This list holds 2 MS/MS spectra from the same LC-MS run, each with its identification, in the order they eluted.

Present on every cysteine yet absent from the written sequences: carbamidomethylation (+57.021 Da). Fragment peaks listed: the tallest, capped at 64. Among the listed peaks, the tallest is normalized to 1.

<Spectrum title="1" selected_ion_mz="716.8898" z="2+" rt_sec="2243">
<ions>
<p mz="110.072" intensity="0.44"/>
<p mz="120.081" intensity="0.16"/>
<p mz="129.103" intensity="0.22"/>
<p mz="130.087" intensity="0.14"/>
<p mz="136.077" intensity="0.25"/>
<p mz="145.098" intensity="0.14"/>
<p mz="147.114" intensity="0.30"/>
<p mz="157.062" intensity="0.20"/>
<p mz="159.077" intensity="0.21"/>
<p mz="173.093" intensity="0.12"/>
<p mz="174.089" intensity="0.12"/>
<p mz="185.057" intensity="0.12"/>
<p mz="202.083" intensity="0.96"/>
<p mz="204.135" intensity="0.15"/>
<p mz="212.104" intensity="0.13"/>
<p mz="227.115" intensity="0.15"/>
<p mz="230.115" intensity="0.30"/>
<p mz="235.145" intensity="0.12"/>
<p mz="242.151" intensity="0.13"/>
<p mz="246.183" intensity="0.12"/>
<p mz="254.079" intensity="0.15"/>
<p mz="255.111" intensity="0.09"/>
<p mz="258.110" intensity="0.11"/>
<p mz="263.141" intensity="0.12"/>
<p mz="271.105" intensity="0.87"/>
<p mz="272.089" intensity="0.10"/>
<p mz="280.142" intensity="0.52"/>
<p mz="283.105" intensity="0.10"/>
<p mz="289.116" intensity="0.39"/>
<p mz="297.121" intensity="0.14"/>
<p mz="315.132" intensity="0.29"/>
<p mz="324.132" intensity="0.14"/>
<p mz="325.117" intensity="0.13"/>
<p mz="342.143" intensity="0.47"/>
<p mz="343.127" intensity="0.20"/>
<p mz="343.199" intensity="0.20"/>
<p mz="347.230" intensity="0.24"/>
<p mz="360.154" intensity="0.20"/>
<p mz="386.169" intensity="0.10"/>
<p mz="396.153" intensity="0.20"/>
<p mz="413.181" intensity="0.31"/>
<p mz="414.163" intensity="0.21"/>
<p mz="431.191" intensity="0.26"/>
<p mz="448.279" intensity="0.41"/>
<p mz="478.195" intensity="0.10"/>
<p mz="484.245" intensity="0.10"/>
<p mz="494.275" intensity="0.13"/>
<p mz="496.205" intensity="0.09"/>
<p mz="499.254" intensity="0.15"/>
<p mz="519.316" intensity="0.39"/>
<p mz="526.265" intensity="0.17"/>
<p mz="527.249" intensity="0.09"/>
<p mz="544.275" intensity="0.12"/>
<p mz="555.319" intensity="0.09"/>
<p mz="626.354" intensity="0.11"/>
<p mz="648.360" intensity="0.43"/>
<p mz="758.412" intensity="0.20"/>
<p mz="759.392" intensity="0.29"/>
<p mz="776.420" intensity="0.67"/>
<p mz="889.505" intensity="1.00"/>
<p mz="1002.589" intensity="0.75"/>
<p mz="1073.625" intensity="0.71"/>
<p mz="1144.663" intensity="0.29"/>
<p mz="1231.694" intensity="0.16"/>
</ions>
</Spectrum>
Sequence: SNSAALIQQ(+0.98)ATTVK
Conf.: 99%
Alternative assignments: none
Elemental formula: C60H105N17O23; Error: +5.7 ppm; Bonds covered: 12 of 13
Fragment annotation:
* 147.114 = y1
* 246.183 = y2
* 347.230 = y3
* 448.279 = y4
* 519.316 = y5
* 648.360 = y6
* 776.420 = y7
* 889.505 = y8
* 1002.589 = y9
* 1073.625 = y10
* 1144.663 = y11
* 1231.694 = y12
* 202.083 = b2
* 289.116 = b3
* 360.154 = b4
* 431.191 = b5
* 544.275 = b6
* 129.103 = y1-H2O
* 130.087 = y1-NH3
* 758.412 = y7-H2O
* 759.392 = y7-NH3
* 185.057 = b2-NH3
* 271.105 = b3-H2O
* 272.089 = b3-NH3
* 342.143 = b4-H2O
* 343.127 = b4-NH3
* 413.181 = b5-H2O
* 414.163 = b5-NH3
* 526.265 = b6-H2O
* 527.249 = b6-NH3
* 174.089 = a2
* 145.098 = int(AT-CO)
* 159.077 = int(SA)
* 173.093 = int(AT)
* 212.104 = int(SAA-H2O)
* 230.115 = int(SAA)
* 242.151 = int(IQ)
* 258.110 = int(QQ(+0.98))
* 343.199 = int(SAAL)

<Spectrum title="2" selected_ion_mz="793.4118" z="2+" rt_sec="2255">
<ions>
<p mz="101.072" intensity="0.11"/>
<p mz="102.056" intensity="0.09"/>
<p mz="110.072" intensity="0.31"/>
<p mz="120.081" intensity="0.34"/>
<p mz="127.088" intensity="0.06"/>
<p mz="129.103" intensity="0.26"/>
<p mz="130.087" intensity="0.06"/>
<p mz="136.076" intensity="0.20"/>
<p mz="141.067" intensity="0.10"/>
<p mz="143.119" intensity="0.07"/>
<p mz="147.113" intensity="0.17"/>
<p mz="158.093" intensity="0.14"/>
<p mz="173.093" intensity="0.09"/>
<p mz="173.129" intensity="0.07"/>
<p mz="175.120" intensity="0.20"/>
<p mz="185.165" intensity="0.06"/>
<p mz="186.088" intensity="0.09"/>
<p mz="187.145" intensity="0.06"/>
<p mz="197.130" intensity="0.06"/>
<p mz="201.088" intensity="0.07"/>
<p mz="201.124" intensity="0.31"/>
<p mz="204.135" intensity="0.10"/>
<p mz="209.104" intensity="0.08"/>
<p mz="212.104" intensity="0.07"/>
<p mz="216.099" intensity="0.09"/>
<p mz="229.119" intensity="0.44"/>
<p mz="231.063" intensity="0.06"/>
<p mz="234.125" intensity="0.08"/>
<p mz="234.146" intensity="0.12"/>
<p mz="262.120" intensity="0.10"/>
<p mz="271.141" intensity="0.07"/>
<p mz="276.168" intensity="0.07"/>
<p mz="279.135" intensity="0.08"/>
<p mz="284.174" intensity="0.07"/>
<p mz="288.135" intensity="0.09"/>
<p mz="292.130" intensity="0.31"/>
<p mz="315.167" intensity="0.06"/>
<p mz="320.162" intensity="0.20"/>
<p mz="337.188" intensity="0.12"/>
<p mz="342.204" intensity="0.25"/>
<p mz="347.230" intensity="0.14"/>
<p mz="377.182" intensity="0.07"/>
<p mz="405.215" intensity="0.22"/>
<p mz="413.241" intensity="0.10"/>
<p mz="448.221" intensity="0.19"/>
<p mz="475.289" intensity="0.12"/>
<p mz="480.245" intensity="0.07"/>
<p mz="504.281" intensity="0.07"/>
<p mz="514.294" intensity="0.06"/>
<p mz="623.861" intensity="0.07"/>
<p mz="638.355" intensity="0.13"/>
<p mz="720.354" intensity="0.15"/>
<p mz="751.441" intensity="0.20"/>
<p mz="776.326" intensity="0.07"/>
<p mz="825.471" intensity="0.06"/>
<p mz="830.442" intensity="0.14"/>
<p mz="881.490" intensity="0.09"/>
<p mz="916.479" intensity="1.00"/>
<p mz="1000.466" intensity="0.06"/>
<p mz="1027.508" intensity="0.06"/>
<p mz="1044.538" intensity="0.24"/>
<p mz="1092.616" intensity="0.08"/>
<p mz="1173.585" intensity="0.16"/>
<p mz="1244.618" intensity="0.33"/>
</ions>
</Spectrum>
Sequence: DLIAEQPVSEVETR
Conf.: 99%
Alternative assignments: none
Elemental formula: C67H112N18O26; Error: +6.0 ppm; Bonds covered: 10 of 13
Fragment annotation:
* 175.120 = y1
* 276.168 = y2
* 405.215 = y3
* 504.281 = y4
* 720.354 = y6
* 916.479 = y8
* 1044.538 = y9
* 1173.585 = y10
* 1244.618 = y11
* 229.119 = b2
* 342.204 = b3
* 413.241 = b4
* 158.093 = y1-NH3
* 1027.508 = y9-NH3
* 201.124 = a2
* 173.093 = int(AE-CO)
* 197.130 = int(PV)
* 201.088 = int(AE)
* 101.072 = imm(Q)
* 102.056 = imm(E)

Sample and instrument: Sample: Homo sapiens. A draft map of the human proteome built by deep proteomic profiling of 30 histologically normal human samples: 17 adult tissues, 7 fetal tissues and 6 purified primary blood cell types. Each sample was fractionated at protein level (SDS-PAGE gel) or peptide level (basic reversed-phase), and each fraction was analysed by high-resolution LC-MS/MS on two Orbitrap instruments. Experimental condition: clinical group: histologically normal; time: adult; material: liver; extract: basic reversed-phase peptide fractionation; method: basic reversed-phase fractionation, LTQ Orbitrap Velos; fraction: 07. Which fragmentation method? HCD.